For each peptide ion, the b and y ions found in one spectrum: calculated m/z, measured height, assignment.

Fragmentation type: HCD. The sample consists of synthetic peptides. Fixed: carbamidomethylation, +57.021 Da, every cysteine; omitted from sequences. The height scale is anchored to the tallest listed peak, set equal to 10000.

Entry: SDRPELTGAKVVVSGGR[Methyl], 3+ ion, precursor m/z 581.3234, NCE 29
189.135:300 y(1)
303.178:900 y(3)
344.211:200 y(7)++
359.167:700 b(3)
390.210:3000 y(4)
408.259:800 y(8)++
428.712:300 b(8)++
443.777:200 y(9)++
464.230:100 b(9)++
489.278:6699 y(5)
528.278:900 b(10)++
577.812:6099 b(11)++
579.354:200 y(12)++
588.346:10000 y(6)
627.346:2300 b(12)++
676.880:600 b(13)++
687.415:5098 y(7)
692.401:400 y(14)++
698.347:600 b(6)
799.394:900 b(7)
815.510:300 y(8)
856.416:1500 b(8)
927.453:6602 b(9)
1055.548:2000 b(10)

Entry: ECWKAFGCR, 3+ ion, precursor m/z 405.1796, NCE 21
175.119:300 y(1)
196.589:500 y(3)++
270.123:1500 y(4)++
290.081:400 b(2)
305.642:300 y(5)++
335.150:700 y(2)
369.689:5298 y(6)++
392.171:10000 y(3)
462.729:8799 y(7)++
539.240:3899 y(4)
542.744:1500 y(8)++
610.277:3301 y(5)
738.372:400 y(6)

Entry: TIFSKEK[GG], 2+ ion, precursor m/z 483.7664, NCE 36
215.139:3501 b(2)
261.156:2500 y(1)
390.198:2300 y(2)
518.293:4800 y(3)
605.325:5000 y(4)
706.377:200 b(6)
752.394:10000 y(5)

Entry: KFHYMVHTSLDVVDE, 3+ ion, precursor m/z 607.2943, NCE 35
148.060:6099 y(1)
263.087:7002 y(2)
276.171:700 b(2)
413.230:800 b(3)
472.234:500 b(7)++
522.758:800 b(8)++
557.275:1200 y(10)++
566.274:800 b(9)++
576.293:300 b(4)
622.816:500 b(10)++
680.329:10000 b(11)++
707.333:700 b(5)
729.864:1700 b(12)++
779.398:200 b(13)++
806.402:700 b(6)
943.461:500 b(7)

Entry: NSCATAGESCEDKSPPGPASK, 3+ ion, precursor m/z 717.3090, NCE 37
147.113:600 y(1)
202.082:1801 b(2)
234.145:1700 y(2)
305.182:300 y(3)
327.184:100 y(7)++
362.113:1600 b(3)
402.235:1500 y(4)
433.150:100 b(4)
459.256:1300 y(5)
556.309:2900 y(6)
636.798:400 y(12)++
653.362:10000 y(7)
680.314:1700 y(13)++
740.394:2700 y(8)
744.835:300 y(14)++
773.346:2000 y(15)++
808.865:1600 y(16)++
859.388:1300 y(17)++
868.489:1000 y(9)
894.907:800 y(18)++
974.922:200 y(19)++
983.516:900 y(10)
1112.558:800 y(11)
1272.589:400 y(12)
1359.621:800 y(13)
1488.663:100 y(14)
1545.685:400 y(15)

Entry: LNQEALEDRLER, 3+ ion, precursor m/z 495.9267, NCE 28
175.119:500 y(1)
228.134:1500 b(2)
287.177:500 y(4)++
344.690:800 y(5)++
356.193:300 b(3)
409.212:1000 y(6)++
465.754:2000 y(7)++
485.235:100 b(4)
501.272:5000 y(8)++
565.794:4700 y(9)++
573.347:300 y(4)
629.823:10000 y(10)++
686.844:8101 y(11)++

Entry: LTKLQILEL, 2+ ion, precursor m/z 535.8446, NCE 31
132.102:7036 y(1)
215.139:2037 b(2)
261.145:1482 y(2)
584.377:5557 b(5)
697.461:10000 b(6)
810.545:3704 b(7)
856.550:3147 y(7)
939.587:2037 b(8)
957.598:2037 y(8)

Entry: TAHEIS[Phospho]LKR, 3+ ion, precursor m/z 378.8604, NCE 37
173.092:900 b(2)
175.119:10000 y(1)
208.653:300 y(3)++
303.214:6699 y(2)
310.151:1899 b(3)
416.298:900 y(3)
439.194:800 b(4)

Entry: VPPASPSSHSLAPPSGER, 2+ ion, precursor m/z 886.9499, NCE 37
175.119:700 y(1)
197.128:1600 b(2)
294.181:200 b(3)
365.218:200 b(4)
452.250:200 b(5)
545.268:300 y(5)
642.321:4700 y(6)
661.328:700 y(13)++
704.844:600 y(14)++
713.358:1400 y(7)
788.889:2300 y(16)++
826.442:700 y(8)
837.416:10000 y(17)++
913.474:2100 y(9)
1050.533:1200 y(10)
1137.565:300 y(11)
1224.597:700 y(12)
1321.650:3701 y(13)
1408.682:1100 y(14)
1479.719:800 y(15)
1576.771:3999 y(16)

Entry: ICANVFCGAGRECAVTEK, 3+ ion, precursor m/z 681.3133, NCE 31
147.113:1801 y(1)
274.122:4099 b(2)
276.155:900 y(2)
345.159:800 b(3)
377.203:2600 y(3)
459.202:500 b(4)
476.271:500 y(4)
547.309:100 y(5)
558.270:400 b(5)
589.285:600 y(11)++
669.300:2000 y(12)++
707.339:300 y(6)
742.835:6099 y(13)++
748.316:100 b(13)++
792.369:2400 y(14)++
849.390:4700 y(15)++
884.909:10000 y(16)++
964.924:4600 y(17)++
1049.504:400 y(9)
1177.563:1000 y(11)
1337.594:500 y(12)
1484.662:500 y(13)

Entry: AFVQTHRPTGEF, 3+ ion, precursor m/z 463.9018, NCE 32
166.086:10000 y(1)
219.113:2400 b(2)
420.727:500 b(7)++
422.209:700 y(7)++
472.733:700 y(8)++
536.762:500 y(9)++
547.287:500 b(5)
550.251:900 y(5)
586.296:3301 y(10)++
612.810:1300 b(11)++
659.831:1200 y(11)++
706.352:1400 y(6)
843.411:1801 y(7)
944.458:4600 y(8)
1072.517:1200 y(9)

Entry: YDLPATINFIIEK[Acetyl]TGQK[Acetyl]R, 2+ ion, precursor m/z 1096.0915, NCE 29
175.119:1300 y(1)
279.098:3201 b(2)
345.224:1200 y(2)
392.182:1600 b(3)
473.283:600 y(3)
489.234:600 b(4)
530.305:3301 y(4)
560.271:700 b(5)
631.352:4700 y(5)
661.319:1899 b(6)
774.403:700 b(7)
801.458:4199 y(6)
888.446:500 b(8)
900.504:4199 y(15)++
930.500:7202 y(7)
957.046:500 y(16)++
1035.515:1000 b(9)
1043.584:9600 y(8)
1148.599:200 b(10)
1156.668:7202 y(9)
1303.737:3701 y(10)
1417.780:10000 y(11)
1530.864:2800 y(12)
1631.911:1500 y(13)
1702.949:600 y(14)
1800.001:900 y(15)